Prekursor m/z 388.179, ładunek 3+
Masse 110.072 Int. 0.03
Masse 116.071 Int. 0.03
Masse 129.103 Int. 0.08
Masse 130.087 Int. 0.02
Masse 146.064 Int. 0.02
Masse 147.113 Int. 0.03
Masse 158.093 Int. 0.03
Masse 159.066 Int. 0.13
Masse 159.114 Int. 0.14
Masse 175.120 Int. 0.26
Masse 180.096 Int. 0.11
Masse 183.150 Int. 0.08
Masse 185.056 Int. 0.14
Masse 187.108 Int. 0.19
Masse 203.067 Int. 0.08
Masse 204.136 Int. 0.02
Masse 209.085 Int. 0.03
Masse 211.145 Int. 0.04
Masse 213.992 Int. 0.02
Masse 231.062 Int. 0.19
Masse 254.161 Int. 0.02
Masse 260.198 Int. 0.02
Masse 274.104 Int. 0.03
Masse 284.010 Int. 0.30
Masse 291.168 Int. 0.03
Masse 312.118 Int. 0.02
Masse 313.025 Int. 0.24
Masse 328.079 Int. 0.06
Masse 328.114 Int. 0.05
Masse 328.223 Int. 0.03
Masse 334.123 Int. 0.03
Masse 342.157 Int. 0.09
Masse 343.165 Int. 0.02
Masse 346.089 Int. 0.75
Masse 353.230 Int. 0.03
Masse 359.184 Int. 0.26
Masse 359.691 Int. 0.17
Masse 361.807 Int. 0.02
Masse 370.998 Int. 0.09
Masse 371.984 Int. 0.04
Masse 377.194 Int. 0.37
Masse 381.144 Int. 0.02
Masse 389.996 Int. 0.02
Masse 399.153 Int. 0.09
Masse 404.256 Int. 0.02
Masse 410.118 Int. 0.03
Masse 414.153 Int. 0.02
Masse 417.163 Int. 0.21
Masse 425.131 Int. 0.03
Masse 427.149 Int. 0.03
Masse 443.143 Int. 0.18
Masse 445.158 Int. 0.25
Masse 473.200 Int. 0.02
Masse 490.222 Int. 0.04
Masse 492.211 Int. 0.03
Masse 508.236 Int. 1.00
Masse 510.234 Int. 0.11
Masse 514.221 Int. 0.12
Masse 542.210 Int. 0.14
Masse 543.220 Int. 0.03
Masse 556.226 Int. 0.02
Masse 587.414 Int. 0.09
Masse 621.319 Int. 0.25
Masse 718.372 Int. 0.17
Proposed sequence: DDDVPLM[Oxidation]WR
Confidence in the match: 0.50
Other candidates: DDDVPLMW[Oxidation]R (confidence 0.45)
Too few site-determining ions to place the modification firmly.
From protein: Bifunctional 3'-phosphoadenosine 5'-phosphosulfate synthase 1 (PAPSS1, O43252); Location: 460-468; Measured neutral mass: 1161.515 Da
Assignments (best match): 175.120 = y1 | 508.236 = y3 | 621.319 = y4 | 718.372 = y5 | 359.691 = y5^2 | 231.062 = b2 | 346.089 = b3 | 445.158 = b4 | 542.210 = b5 | 158.093 = y1-17 | 490.222 = y3-18 | 328.079 = b3-18 | 427.149 = b4-18 | 203.067 = a2 | 417.163 = a4 | 183.150 = internal-PL-28 | 211.145 = internal-PL | 334.123 = internal-M[Oxidation]W

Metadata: The specimen is from Homo sapiens. Peptides were generated by digestion with trypsin. Dissociation method: HCD.